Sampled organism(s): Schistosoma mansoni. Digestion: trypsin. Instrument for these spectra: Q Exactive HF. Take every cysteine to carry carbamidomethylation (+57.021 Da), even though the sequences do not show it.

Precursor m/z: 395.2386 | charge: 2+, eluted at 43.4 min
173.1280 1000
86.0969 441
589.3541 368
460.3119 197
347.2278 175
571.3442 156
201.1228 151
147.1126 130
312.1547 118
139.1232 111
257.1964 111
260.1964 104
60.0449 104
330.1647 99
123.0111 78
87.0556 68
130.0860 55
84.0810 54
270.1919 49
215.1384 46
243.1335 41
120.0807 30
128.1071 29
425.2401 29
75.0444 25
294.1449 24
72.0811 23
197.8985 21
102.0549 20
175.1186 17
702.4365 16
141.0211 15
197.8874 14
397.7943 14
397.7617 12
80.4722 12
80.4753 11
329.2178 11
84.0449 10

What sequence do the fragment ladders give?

The precursor at m/z 395.2386, charge 2+, has a neutral mass of 788.463 Da.

Reading the y ions from the C-terminus, with water plus a proton (19.018) as the start:
y1 147.1126: +128.0948 = K
y2 260.1964: +113.0838 = L/I
y3 347.2278: +87.0314 = S
y4 460.3119: +113.0841 = L/I
y5 589.3541: +129.0422 = E
y6 702.4365: +113.0824 = L/I
Interval from the last y ion to the full peptide (MH+): 87.03 = S

The b series is read from the N-terminus and starts from a proton (1.007):
b2 201.1228: +200.1155 = possibly L/I + S, or T + V (order not shown)
b3 330.1647: +129.0419 = E

This spectrum was matched to SLELSLK, which has a computed mass of 788.464 Da. Note that the steps do not separate L from I.

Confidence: confident
Fragment matches:
60.0449,a1
84.0449,immonium E-H2O
84.0810,immonium K-NH3
86.0969,immonium L/I
102.0549,immonium E
130.0860,y1-NH3
147.1126,y1
173.1280,a2
201.1228,b2
215.1384,int. LE-CO
243.1335,int. LE
260.1964,y2
312.1547,b3-H2O
329.2178,y3-H2O
330.1647,b3
347.2278,y3
425.2401,b4-H2O
460.3119,y4
571.3442,y5-H2O
589.3541,y5
702.4365,y6